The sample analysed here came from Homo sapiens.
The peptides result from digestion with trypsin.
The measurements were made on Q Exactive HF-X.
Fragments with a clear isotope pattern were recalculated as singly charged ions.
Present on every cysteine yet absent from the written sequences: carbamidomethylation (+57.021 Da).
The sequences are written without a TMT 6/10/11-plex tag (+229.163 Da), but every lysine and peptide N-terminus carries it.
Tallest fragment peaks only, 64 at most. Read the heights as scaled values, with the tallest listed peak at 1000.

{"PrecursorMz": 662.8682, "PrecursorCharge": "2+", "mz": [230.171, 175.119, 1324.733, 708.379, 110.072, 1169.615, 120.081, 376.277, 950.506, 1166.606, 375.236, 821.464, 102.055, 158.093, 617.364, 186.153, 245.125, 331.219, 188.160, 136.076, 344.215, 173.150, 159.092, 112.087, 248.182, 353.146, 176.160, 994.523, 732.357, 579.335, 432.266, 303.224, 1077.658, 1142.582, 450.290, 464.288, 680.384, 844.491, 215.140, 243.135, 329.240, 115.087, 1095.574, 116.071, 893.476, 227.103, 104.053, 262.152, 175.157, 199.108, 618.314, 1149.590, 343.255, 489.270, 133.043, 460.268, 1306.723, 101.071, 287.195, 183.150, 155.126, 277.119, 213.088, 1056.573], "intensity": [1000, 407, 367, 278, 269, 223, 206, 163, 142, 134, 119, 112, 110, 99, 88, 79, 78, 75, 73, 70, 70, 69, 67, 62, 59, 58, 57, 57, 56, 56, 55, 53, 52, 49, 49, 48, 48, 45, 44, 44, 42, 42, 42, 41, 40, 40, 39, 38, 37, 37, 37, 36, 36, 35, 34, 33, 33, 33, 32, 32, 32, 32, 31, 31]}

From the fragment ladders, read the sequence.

The uncharged mass of the precursor at m/z 662.8682 (2+) is 1323.722 Da.

y-ion ladder, read starting at the C-terminus, from H2O plus a proton (19.018):
y1 175.119: +156.101 = R
y2 262.152: +87.033 = S
y3 375.236: +113.084 = L/I
y5 617.364: +242.128 = a gap consistent with E + L/I
y7 893.476: +276.112 = a gap consistent with E + F
y8 994.523: +101.047 = T
From the final y ion to the whole peptide (MH+): 330.21 = T with the terminal +229.16

b fragments, read from the N-terminus, starting with one proton (1.007):
b1 331.219: +330.212 = T with the terminal +229.16
b2 432.266: +101.047 = T
b3 579.335: +147.069 = F
b4 708.379: +129.044 = E
b5 821.464: +113.085 = L/I
b6 950.506: +129.042 = E
From the final b ion to the whole peptide (MH+ minus water): 356.21 = an unassigned stretch

We match the spectrum to TTFEIEISR, calculated mass 1323.724 Da. The steps do not tell L from I, so the letters chosen there are not shown by the ladders.

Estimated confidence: near certain
Peaks accounted for: {"175.119": "y1", "262.152": "y2", "375.236": "y3", "617.364": "y5", "893.476": "y7", "994.523": "y8", "331.219": "b1", "432.266": "b2", "579.335": "b3", "708.379": "b4", "821.464": "b5", "950.506": "b6", "158.093": "y1-NH3", "245.125": "y2-NH3", "303.224": "a1", "680.384": "a4", "1324.733": "p", "102.055": "immonium E", "112.087": "immonium R-NH3", "120.081": "immonium F", "230.171": "whole tag"}